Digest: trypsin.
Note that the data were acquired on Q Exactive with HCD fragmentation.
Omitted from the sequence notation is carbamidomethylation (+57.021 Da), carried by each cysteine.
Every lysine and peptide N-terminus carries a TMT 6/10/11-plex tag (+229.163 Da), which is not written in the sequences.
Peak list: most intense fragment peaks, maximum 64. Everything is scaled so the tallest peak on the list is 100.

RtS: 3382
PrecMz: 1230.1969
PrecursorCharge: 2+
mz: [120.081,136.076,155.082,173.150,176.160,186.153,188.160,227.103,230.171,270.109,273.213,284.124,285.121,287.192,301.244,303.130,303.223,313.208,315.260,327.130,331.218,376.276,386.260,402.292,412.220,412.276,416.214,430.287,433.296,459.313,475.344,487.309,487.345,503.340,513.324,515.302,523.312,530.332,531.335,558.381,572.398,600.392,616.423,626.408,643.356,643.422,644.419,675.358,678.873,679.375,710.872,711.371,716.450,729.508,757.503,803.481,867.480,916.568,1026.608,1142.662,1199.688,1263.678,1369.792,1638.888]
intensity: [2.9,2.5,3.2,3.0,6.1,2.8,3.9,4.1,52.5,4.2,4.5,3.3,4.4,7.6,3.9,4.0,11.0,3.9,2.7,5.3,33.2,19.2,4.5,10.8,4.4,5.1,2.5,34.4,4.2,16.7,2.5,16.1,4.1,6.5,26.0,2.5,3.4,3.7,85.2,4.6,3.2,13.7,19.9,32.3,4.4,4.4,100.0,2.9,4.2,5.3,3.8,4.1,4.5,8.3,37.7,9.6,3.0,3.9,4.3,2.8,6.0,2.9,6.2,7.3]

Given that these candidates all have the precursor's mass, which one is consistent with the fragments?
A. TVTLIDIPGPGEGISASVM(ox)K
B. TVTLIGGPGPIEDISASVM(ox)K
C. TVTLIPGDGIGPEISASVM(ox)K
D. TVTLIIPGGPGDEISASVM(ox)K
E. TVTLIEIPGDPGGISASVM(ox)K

Selected: C, TVTLIPGDGIGPEISASVM(ox)K. A count of matched b and y ions gives 8 for A, 8 for B, 10 for C, 8 for D and 8 for E.

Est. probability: 99%
Fragment assignments: 155.08 -> int. PG | 227.10 -> int. PE | 230.17 -> tag ion | 270.11 -> int. PGD | 284.12 -> int. GPE | 303.22 -> a1 | 327.13 -> int. PGDG | 331.22 -> b1 | 376.28 -> y1 | 402.29 -> a2 | 412.28 -> b2-H2O | 430.29 -> b2 | 459.31 -> y2-CH4SO | 503.34 -> a3 | 513.32 -> b3-H2O | 523.31 -> y2 | 531.34 -> b3 | 558.38 -> y3-CH4SO | 616.42 -> a4 | 626.41 -> b4-H2O | 644.42 -> b4 | 716.45 -> y5-CH4SO | 729.51 -> a5 | 757.50 -> b5 | 803.48 -> y6-CH4SO | 867.48 -> y6 | 916.57 -> y7-CH4SO | 1026.61 -> b8 | 1142.66 -> y9-CH4SO | 1199.69 -> y10-CH4SO | 1263.68 -> y10 | 1369.79 -> y12-CH4SO | 1638.89 -> y15-CH4SO